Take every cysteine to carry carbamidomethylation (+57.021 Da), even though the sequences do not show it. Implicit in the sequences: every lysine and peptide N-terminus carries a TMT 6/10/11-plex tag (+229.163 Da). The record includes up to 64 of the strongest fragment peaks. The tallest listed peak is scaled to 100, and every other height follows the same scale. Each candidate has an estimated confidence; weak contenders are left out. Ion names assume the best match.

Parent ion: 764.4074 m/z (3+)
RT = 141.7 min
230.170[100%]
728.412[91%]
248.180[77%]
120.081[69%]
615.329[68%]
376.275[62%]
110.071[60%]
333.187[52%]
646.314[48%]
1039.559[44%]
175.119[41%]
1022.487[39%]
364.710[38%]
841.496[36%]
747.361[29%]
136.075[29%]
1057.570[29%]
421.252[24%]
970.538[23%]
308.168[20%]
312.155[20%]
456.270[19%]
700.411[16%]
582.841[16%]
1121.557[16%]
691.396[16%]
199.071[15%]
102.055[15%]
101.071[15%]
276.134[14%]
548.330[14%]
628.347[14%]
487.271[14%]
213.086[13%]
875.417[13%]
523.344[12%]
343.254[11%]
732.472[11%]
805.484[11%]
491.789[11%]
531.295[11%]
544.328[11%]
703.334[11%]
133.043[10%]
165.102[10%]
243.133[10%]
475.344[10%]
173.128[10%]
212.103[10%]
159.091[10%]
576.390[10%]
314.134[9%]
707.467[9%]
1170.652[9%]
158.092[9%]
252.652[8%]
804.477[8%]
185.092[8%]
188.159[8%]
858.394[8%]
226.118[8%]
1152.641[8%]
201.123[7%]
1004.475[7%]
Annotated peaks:
101.071 Q immonium
102.055 E immonium
120.081 F immonium
158.092 y1-NH3
173.128 int(SL-CO)
175.119 y1
201.123 int(SL)
230.170 cleaved tag
243.133 int(LE)
276.134 int(FQ)
314.134 int(PTD)
333.187 y3
487.271 b2
615.329 b3
646.314 y6
728.412 b4
747.361 y7
841.496 b5
858.394 y8-NH3
875.417 y8
970.538 b6
1004.475 y9-H2O
1022.487 y9
1039.559 b7-H2O
1057.570 b7
1121.557 y10
1152.641 b8-H2O
1170.652 b8
Best candidate: EQQLLESLVFQTPTDASR
Chance of being right: 99%
Modified residues: only the fixed ones; Intensity explained: 56%; Bonds covered: 13 of 17; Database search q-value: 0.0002; Source protein: Serine/threonine-protein kinase B-raf (Braf, P28028); Location: 113-130; Stretches of unproven order: E1-Q2, P13-D15, A16-S17

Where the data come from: The analysed material came from Mus musculus. The sample: material: primary lung fibroblasts; tmt channels: control, hypoosmotic, hyperosmotic, low temperature, high temperature (duplicates) mixed in one run. The digesting enzyme was trypsin. MS/MS on Q Exactive, fragmentation by HCD.